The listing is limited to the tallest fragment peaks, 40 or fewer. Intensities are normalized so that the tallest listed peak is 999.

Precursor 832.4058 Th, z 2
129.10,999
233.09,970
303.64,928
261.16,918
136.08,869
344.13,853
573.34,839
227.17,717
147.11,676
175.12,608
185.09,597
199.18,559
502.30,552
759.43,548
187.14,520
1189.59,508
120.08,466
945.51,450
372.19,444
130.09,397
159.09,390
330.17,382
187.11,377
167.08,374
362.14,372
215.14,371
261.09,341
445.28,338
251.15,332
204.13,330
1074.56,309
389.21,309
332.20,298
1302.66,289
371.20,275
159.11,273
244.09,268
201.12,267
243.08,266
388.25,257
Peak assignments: 147.11 -> y(1) | 261.16 -> y(2) | 389.21 -> y(3) | 502.30 -> y(4) | 573.34 -> y(5) | 759.43 -> y(6) | 945.51 -> y(7) | 1074.56 -> y(8) | 1189.59 -> y(9) | 1302.66 -> y(10) | 261.09 -> b(2) | 362.14 -> b(3) | 129.10 -> y(1)-H2O | 130.09 -> y(1)-NH3 | 371.20 -> y(3)-H2O | 372.19 -> y(3)-NH3 | 243.08 -> b(2)-H2O | 344.13 -> b(3)-H2O | 233.09 -> a(2) | 187.14 -> internal TL-CO | 215.14 -> internal TL | 330.17 -> internal TLD | 159.09 -> immonium W
Putative peptide: EMTLDEWK[+58.0055]AIQNK
Probability correct: 0.75
Runners-up: nothing close
Observed mass: 1662.797 Da

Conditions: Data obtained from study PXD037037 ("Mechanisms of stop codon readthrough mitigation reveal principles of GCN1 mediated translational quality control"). Species listed for the study: Caenorhabditis elegans and Homo sapiens. Cleavage enzyme: trypsin. Instrument: Q Exactive HF, HCD.